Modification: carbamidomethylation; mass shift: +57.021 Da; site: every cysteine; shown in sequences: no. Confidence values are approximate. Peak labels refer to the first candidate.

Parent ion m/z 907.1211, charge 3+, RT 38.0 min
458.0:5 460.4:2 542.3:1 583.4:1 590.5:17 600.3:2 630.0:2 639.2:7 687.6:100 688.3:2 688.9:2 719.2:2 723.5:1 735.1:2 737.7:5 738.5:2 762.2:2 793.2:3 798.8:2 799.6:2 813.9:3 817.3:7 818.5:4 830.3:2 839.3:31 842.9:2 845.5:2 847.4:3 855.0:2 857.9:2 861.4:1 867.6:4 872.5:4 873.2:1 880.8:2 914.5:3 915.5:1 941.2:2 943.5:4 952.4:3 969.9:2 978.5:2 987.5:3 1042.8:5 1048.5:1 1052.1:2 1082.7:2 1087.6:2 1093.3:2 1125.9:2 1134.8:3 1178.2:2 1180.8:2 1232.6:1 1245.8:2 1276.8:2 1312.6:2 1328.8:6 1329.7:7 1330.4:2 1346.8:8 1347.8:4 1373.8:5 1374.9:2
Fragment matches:
| m/z | ion |
|---|---|
| 914.5 | y10 |
| 590.5 | y13(2+) |
| 1276.8 | y14 |
| 1373.8 | y15 |
| 687.6 | y15(2+) |
| 987.5 | y22(2+) |
| 1087.6 | b12 |
| 1346.8 | b15 |
| 600.3 | b6-H2O |
| 915.5 | y10 iso1 |
| 1347.8 | b15 iso1 |
| 1374.9 | y15 iso1 |
Candidate sequences:
- TTVNTTGAAGNVSATPPPPAPPPSGSGTSK 90%
Molecular formula: C115H187N33O43
Precursor mass error: -1.7 ppm
Backbone bonds with an ion: 6 of 29
Species: Mus musculus

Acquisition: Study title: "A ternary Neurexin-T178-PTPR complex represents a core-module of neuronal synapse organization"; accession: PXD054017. Organisms in this study: Mus musculus and Rattus norvegicus. Experimental condition: material: brain membrane fraction; treatment: affinity purification with anti-GBRA1; method: Orbitrap Elite, CID top10. The digestion used trypsin. Expect fragment mass errors of up to 0.5 m/z.